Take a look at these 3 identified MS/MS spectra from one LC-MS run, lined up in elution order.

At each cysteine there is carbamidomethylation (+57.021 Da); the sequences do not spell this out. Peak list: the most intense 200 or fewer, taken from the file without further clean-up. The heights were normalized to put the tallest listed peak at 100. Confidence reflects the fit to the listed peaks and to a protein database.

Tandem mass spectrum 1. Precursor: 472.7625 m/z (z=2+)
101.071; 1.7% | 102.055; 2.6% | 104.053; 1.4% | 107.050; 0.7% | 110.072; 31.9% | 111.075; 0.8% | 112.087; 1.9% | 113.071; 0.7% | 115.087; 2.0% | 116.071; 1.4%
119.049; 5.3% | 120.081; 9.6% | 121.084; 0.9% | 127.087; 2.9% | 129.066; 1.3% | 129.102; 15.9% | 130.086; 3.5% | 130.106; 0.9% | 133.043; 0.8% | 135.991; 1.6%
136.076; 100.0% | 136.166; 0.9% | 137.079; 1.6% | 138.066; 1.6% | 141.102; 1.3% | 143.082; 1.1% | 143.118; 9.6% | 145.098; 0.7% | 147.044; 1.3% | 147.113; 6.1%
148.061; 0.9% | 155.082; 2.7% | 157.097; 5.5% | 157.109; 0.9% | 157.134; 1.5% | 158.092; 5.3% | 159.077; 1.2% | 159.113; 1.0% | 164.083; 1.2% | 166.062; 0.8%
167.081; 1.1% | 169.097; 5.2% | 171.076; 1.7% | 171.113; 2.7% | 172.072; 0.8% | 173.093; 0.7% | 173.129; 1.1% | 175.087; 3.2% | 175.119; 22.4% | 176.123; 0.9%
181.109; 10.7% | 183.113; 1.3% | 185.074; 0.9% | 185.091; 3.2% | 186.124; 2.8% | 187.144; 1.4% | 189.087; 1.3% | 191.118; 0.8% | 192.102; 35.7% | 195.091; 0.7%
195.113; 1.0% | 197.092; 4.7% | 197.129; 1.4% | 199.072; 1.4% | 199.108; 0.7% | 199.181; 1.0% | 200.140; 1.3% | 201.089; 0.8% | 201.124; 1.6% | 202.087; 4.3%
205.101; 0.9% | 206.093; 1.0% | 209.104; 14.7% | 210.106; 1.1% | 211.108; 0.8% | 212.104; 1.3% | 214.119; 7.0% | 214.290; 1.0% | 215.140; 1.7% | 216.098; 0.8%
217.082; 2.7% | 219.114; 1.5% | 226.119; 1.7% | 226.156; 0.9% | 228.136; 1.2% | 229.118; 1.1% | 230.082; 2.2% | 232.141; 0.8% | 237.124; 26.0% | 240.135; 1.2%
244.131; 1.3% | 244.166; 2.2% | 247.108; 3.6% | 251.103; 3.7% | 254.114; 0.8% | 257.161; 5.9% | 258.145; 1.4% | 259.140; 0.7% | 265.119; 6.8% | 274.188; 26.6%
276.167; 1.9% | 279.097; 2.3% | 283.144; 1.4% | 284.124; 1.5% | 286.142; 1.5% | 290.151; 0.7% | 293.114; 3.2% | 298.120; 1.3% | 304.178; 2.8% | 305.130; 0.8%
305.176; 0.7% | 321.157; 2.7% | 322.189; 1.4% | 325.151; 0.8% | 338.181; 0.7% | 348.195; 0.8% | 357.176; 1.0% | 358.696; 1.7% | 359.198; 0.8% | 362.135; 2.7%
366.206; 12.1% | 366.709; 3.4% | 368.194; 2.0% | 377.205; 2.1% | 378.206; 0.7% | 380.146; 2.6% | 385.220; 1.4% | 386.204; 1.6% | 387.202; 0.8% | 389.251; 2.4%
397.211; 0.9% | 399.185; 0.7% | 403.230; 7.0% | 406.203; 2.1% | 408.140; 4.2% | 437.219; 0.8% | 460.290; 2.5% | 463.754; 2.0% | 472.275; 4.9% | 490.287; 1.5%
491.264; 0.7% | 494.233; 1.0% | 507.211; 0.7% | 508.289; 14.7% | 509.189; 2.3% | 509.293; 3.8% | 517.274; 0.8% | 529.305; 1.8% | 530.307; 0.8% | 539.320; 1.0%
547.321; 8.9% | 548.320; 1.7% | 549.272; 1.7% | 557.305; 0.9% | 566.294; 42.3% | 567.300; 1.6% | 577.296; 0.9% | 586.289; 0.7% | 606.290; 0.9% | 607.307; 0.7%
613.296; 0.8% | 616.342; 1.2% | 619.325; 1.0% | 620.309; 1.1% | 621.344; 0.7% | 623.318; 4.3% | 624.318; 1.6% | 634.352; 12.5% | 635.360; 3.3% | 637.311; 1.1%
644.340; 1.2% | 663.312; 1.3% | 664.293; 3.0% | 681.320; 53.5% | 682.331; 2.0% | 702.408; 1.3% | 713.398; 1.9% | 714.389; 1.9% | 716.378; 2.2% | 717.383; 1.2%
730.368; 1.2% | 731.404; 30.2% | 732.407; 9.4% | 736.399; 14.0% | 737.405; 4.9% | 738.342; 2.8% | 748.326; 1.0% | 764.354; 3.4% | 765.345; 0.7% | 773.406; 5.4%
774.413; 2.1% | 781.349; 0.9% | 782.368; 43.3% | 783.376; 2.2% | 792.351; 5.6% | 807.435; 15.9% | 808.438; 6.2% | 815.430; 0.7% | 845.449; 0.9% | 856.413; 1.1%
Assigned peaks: y1 175.119; y2 276.167; y3 389.251; y4 460.290; y5 547.321; y6 634.352; y7 731.404; y7²⁺ 366.206; y8 845.449; b2 214.119; y1-H2O 157.109; y1-NH3 158.092; y2-NH3 259.140; y5-H2O 529.305; y6-H2O 616.342; y7-H2O 713.398; b2-NH3 197.092; a2 186.124; prec-H2O²⁺ 463.754; imm. R-NH3 112.087; y1+i 176.123; y7²⁺+i 366.709; y5-H2O+i 530.307; y5+i 548.320; y6+i 635.360; y7+i 732.407
First choice: VNPSSALTR
Assignment confidence: very high, 99%
Competing matches: n/a
Mods: none
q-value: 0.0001
From protein: Tektin (DPMN_034403, A0A9D4M8L3)
Residues the ladder does not order: none
Likely co-fragmented peptide: YTDYEVR/2 at m/z 473.22, with b2 265.119; y2 274.188; b3 380.146; y3 403.230; y4 566.294; y5 681.320; y6 782.368

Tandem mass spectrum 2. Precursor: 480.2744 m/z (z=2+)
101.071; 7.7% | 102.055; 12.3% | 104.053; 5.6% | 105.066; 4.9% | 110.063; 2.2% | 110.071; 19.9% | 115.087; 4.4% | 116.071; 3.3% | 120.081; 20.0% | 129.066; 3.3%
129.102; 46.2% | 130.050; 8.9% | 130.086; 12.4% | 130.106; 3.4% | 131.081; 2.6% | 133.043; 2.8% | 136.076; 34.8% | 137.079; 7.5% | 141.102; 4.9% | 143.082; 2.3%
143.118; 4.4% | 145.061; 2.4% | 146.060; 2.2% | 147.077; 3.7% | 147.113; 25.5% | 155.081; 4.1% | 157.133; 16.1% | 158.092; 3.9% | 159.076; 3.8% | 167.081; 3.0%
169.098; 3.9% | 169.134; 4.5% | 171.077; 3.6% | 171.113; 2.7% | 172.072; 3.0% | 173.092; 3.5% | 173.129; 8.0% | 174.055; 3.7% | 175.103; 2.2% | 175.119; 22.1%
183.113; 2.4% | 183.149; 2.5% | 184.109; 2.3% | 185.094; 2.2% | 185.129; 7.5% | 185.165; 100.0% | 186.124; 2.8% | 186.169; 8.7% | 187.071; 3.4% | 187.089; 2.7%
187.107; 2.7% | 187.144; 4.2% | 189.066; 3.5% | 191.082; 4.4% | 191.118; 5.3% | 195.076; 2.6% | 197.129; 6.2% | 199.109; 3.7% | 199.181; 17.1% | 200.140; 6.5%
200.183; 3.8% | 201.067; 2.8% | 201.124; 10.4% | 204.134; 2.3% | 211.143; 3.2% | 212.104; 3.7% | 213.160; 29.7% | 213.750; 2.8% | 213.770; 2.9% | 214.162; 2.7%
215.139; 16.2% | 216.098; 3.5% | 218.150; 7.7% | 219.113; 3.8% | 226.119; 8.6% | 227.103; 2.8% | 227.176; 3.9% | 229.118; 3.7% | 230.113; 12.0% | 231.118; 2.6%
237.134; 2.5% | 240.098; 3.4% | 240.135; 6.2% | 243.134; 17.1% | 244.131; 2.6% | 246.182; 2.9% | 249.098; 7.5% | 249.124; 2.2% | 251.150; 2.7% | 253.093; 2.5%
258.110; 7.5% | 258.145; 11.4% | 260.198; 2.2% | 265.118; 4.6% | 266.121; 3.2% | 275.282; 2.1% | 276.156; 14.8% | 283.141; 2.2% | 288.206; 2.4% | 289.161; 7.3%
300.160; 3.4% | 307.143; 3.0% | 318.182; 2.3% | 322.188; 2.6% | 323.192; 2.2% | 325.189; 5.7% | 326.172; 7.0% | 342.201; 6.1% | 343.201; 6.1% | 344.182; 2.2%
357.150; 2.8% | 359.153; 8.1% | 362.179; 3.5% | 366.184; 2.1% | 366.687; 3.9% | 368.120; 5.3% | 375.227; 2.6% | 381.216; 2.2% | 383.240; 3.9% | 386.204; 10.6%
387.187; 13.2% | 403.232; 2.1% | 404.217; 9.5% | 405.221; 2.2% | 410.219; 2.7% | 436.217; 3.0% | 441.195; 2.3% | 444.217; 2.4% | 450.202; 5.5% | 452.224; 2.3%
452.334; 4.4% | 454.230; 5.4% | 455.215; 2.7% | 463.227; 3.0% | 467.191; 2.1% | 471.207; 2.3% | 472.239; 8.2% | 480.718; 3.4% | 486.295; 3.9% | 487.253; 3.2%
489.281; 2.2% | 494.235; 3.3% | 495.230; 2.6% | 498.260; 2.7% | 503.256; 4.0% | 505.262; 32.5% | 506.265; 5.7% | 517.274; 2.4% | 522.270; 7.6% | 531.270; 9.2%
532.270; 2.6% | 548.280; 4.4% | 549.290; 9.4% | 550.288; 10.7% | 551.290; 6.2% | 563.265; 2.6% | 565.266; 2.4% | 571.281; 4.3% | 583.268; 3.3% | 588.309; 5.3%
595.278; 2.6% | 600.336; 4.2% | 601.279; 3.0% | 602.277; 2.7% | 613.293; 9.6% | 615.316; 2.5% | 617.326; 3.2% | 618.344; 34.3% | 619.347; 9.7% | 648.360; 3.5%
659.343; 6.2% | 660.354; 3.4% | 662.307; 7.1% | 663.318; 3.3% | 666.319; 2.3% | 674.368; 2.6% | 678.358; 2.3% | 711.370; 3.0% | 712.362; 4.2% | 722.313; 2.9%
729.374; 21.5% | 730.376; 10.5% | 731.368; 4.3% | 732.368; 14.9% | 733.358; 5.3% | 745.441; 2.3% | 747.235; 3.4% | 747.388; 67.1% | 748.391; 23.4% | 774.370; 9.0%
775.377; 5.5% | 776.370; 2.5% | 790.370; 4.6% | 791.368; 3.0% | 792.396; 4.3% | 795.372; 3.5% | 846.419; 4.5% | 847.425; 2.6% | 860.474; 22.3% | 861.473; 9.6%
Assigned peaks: y1 147.113; y2 276.156; y3 404.217; y4 505.262; y5 618.344; y6 747.388; y7 860.474; b2 213.160; b3 342.201; y1-H2O 129.102; y1-NH3 130.086; y2-H2O 258.145; y3-H2O 386.204; y3-NH3 387.187; y4-H2O 487.253; y4-H2O²⁺ 244.131; y5-H2O 600.336; y6-H2O 729.374; a2 185.165; internal LTQ-H2O 325.189; internal ELT-H2O 326.172; internal LTQ 343.201; internal ELT 344.182; internal TQE 359.153; internal ELTQ 472.239; imm. Q 101.071; imm. E 102.055; y1-H2O+i 130.106; a2+i 186.169; b2+i 214.162; y3+i 405.221; y4+i 506.265; y5+i 619.347; y6-H2O+i 730.376; y6+i 748.391; y7+i 861.473
First choice: VLELTQEK
Assignment confidence: very high, 99%
Competing matches: n/a
Mods: none
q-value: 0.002
From protein: Aminopeptidase (DPMN_188354, A0A9D4DQQ9)
Residues the ladder does not order: none

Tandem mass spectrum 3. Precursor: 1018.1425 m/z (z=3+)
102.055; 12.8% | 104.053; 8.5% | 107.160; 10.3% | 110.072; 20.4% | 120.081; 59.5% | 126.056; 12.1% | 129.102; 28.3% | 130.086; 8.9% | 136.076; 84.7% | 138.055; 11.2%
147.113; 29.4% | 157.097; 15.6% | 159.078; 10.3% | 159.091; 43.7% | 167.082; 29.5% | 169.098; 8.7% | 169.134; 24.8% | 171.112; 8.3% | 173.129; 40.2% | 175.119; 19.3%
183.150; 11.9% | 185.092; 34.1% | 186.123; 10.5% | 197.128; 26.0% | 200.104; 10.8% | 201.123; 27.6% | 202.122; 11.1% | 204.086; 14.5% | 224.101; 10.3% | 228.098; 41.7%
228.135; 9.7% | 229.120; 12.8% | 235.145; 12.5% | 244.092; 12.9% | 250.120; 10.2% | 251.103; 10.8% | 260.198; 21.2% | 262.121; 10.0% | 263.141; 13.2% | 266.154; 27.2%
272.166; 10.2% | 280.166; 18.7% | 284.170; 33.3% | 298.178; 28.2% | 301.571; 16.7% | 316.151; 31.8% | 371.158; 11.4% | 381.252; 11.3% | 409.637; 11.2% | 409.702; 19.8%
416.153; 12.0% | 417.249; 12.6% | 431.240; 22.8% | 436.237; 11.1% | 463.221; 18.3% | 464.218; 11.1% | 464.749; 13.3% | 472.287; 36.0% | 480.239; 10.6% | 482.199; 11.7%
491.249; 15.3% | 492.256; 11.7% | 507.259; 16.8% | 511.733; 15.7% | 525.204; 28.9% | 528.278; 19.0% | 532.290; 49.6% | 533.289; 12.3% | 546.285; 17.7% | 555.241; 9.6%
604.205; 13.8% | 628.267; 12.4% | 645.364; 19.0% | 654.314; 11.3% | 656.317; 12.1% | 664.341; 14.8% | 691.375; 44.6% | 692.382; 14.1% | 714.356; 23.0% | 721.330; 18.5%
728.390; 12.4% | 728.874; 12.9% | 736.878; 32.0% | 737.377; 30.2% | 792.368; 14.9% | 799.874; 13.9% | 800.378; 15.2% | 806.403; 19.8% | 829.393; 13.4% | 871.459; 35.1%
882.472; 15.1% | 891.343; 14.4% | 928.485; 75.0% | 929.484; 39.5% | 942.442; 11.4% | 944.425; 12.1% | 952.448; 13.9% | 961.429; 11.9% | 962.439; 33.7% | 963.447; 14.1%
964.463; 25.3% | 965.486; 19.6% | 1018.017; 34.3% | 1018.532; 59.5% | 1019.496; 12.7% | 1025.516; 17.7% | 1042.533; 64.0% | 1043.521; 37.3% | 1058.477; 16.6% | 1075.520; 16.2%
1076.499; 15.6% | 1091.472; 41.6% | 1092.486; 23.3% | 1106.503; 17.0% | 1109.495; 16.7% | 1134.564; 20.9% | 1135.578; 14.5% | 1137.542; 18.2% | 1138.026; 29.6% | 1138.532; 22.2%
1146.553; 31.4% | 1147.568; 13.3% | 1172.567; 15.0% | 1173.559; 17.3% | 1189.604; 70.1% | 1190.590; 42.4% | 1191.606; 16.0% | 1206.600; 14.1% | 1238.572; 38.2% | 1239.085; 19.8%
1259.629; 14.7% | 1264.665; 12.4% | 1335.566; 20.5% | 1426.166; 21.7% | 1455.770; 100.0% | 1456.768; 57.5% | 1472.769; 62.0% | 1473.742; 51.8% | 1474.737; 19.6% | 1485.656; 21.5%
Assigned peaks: y1 147.113; y2 284.170; y3 431.240; y4 532.290; y5 645.364; y7 871.459; y7²⁺ 436.237; y8 928.485; y8²⁺ 464.749; y9 1042.533; y10 1189.604; y13 1472.769; y13²⁺ 736.878; y1-H2O 129.102; y1-NH3 130.086; y9-NH3 1025.516; y10-NH3 1172.567; b3-H2O 228.098; internal PSL-H2O 280.166; internal PSL 298.178; internal WND 416.153; internal EITF 491.249; imm. E 102.055; imm. M 104.053; imm. H 110.072; imm. F 120.081; imm. W 159.091; y4+i 533.289; y13²⁺+i 737.377; y8+i 929.484
First choice: GSTPSLFTWNDMNEPSVFNGPEITFHK
Assignment confidence: high, 90%
Competing matches: n/a
Mods: none
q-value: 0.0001
From protein: Glycoside hydrolase family 31 TIM barrel domain-containing protein (DPMN_094359, A0A9D4L4M4)
Residues the ladder does not order: G1-E14, P15-V17, P21-E22

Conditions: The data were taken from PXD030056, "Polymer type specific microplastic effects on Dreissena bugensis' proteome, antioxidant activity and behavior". Origin (species): Dreissena rostriformis bugensis. Conditions of this sample: material: digestive gland. Protease used: trypsin. Run on Q Exactive HF-X.